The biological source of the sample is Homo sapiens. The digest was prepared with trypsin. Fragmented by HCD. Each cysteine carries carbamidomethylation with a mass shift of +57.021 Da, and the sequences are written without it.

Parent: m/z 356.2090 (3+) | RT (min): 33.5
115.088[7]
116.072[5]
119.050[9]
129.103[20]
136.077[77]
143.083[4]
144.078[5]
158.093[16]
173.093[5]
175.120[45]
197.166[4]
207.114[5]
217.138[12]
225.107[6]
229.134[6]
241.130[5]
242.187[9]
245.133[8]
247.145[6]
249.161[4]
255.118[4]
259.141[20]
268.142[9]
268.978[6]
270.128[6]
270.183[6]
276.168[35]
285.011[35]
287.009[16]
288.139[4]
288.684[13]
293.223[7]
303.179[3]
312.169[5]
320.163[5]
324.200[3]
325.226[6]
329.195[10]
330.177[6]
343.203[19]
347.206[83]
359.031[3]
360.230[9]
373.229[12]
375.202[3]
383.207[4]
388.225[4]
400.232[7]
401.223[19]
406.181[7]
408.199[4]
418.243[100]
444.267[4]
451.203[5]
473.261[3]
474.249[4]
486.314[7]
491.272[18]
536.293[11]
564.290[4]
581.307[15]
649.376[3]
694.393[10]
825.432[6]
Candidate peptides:
1. LKMLYAATR (confidence 99%)
PTMs: none; Formula: C48H83N13O12S; Calculated mass: 1065.6005 Da; Precursor error: +4.4 ppm; Cleavages seen: 7 of 8; Observed mass: 1065.605 Da
Interpreted peaks: 418.243 y4, 347.206 y3, 136.077 Y immonium, 175.120 y1, 276.168 y2, 259.141 y2-NH3, 158.093 y1-NH3, 581.307 y5, 217.138 ML-CO internal, 373.229 b3, 536.293 KMLY internal, 694.393 y6, 329.195 y3-H2O, 242.187 b2, 245.133 ML internal, 486.314 b4, 115.088 AA-CO internal, 400.232 y4-H2O, 330.177 y3-NH3, 825.432 y7, 173.093 AT internal, 408.199 MLY internal, 143.083 AA internal, 649.376 b5